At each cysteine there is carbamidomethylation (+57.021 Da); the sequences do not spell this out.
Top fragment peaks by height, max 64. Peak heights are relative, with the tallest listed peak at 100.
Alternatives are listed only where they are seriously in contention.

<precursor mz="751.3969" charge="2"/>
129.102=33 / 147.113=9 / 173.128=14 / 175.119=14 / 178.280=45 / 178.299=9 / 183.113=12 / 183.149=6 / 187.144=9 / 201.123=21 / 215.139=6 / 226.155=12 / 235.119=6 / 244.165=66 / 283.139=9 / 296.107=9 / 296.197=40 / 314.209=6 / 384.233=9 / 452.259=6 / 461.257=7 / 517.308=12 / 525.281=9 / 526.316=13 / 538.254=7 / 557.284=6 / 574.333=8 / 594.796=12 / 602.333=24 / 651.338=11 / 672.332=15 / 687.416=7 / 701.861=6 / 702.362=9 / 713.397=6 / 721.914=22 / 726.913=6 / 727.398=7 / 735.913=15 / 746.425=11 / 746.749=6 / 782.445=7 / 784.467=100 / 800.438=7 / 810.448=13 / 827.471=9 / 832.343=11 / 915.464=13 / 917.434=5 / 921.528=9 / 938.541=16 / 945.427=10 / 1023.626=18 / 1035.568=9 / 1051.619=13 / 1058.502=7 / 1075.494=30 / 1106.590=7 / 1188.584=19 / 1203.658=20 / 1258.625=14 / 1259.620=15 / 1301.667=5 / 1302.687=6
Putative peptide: VTILCDKFSGHPK [high]
Formula: C67H108N18O19S | Calculated monoisotopic mass: 1500.7759 Da | Precursor error: +2.2 ppm | Share of listed intensity explained: 40% | Bond coverage: 9 of 12
Peaks accounted for: 244.165 (y2), 296.197 (b3-H2O), 129.102 (y1-H2O), 1075.494 (y9), 201.123 (b2), 1188.584 (y10), 1259.620 (b11 iso1), 173.128 (a2), 1258.625 (b11), 915.464 (y8), 226.155 (y2-H2O), 183.113 (b2-H2O), 594.796 (y10^2), 651.338 (y11^2), 702.362 (y12^2 iso1), 147.113 (y1), 525.281 (y5), 538.254 (y9^2), 800.438 (y7), 701.861 (y12^2), 314.209 (b3), 1301.667 (y11)
Likely interfering peptide: QVRPVTEKLPANHPLLTGQR (3+, m/z 752.10): 175.119 (y1), 384.233 (b3), 574.333 (y5), 687.416 (y6), 784.467 (y7), 810.448 (b7), 921.528 (y8), 938.541 (b8), 1035.568 (y9), 1051.619 (b9), 1203.658 (y11)

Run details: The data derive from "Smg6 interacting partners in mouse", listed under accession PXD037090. Organism: Mus musculus. Experimental condition: material: chromatoid body from testis; genotype: Smg6 germ-cell conditional knockout (Ngn3-Cre); extract: DDX4 immunoprecipitation (chromatoid body isolation). The proteins were cleaved with trypsin. How were the spectra acquired? On LTQ Orbitrap Elite, using HCD.